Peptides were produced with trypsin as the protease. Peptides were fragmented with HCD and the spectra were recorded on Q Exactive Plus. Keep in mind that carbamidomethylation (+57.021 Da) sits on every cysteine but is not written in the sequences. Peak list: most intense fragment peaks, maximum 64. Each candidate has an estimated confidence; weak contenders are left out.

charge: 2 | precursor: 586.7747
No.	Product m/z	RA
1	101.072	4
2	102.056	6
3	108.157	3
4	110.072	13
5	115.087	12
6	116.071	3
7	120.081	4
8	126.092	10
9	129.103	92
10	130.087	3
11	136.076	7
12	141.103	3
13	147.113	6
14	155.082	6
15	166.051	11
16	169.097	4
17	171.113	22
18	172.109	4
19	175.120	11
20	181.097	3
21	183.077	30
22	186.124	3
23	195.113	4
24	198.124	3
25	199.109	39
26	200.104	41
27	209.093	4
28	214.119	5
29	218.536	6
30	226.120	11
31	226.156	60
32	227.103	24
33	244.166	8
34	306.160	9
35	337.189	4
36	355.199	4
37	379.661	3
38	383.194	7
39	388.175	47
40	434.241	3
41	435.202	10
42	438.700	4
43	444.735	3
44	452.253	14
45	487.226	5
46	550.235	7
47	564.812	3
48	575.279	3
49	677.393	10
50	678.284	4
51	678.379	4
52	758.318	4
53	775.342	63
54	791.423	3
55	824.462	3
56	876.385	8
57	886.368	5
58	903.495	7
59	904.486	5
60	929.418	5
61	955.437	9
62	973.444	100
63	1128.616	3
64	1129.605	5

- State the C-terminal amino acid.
  R, arginine.

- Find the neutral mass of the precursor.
  1171.535 Da, obtained as 2 × (m/z − 1.00728).

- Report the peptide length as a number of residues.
  10 residues.

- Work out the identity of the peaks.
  [(101.072, "imm(Q)"), (102.056, "imm(E)"), (171.113, "int(PT-CO)"), (172.109, "a2"), (175.120, "y1"), (181.097, "int(PT-H2O)"), (183.077, "b2-NH3"), (198.124, "int(QP-CO)"), (199.109, "int(PT)"), (200.104, "b2"), (226.120, "int(QP)"), (306.160, "y2"), (379.661, "y6-NH3^2"), (388.175, "y6^2"), (435.202, "y3"), (438.700, "y7^2"), (487.226, "y8^2"), (550.235, "y4"), (678.284, "y5"), (758.318, "y6-NH3"), (775.342, "y6"), (876.385, "y7"), (955.437, "y8-H2O"), (973.444, "y8")]

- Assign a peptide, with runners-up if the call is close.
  {"AQPTPQDEMR": "99%"}

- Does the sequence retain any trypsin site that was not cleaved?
  Missed sites: 0.

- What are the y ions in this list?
  y1, y2, y3, y4, y5, y6, y7 and y8.

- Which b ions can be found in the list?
  b2.